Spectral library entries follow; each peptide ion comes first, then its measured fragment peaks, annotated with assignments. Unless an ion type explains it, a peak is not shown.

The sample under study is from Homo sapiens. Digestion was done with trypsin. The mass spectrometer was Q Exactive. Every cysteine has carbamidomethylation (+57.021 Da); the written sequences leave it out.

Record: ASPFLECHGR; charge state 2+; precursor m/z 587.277
131.082	6	a2
157.098	2	internal SP-CO
159.076	4	b2
175.119	4	y1
185.093	2	internal SP
217.134	29	internal PF-CO
232.140	5	y2
238.118	3	b3-H2O
245.128	20	internal PF
256.131	1	b3
329.640	1	y5^2+
332.162	2	internal SPF
358.212	5	internal PFL
369.200	5	y3
487.253	2	internal PFLE
499.240	1	y8-H2O^2+
512.207	1	y4-NH3
529.230	23	y4
578.270	2	precursor-H2O^2+
640.261	3	y5-H2O
641.248	2	y5-NH3
658.272	44	y5
754.333	2	y6-NH3
771.357	77	y6
901.396	1	y7-NH3
918.425	65	y7
1015.478	100	y8
1102.512	7	y9
Conf.: strong

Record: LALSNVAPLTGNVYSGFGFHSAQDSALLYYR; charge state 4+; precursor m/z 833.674
273.120	5	internal TGN
301.151	3	internal SNV
315.167	4	internal LSN
338.184	4	y2
483.256	9	internal PLTGN
501.245	13	y3
581.329	3	b6-NH3
598.357	11	b6
614.328	12	y4
652.363	6	b7-NH3
669.395	10	b7
885.485	12	y7
888.422	6	y24^3+
1000.514	10	y8
1128.563	10	y9
1199.595	13	y10
1218.583	5	y22-NH3^2+
1227.078	6	y22^2+
1286.635	22	y11
1423.703	20	y12
1831.886	26	y16
1918.901	62	y17
2081.966	100	y18
Conf.: very strong

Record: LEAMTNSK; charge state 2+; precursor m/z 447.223
102.055	17	immonium E
104.053	7	immonium M
129.102	35	y1-H2O
130.087	8	y1-NH3
147.114	14	y1
215.139	78	a2
234.147	11	y2
243.134	34	b2
331.162	9	y3-NH3
348.189	11	y3
432.209	8	y4-NH3
449.235	30	y4
580.275	23	y5
633.310	10	y6-H2O
651.313	100	y6
762.344	12	y7-H2O
780.357	37	y7
Conf.: very strong

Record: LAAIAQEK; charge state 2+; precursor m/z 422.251
147.113	21	y1
157.133	72	a2
185.128	35	b2
256.164	17	b3
258.144	9	y2-H2O
329.144	7	internal AQE
404.215	18	y3
442.229	5	internal IAQE
475.250	37	y4
568.337	4	b6
588.333	29	y5
659.371	100	y6
730.414	13	y7
Conf.: very strong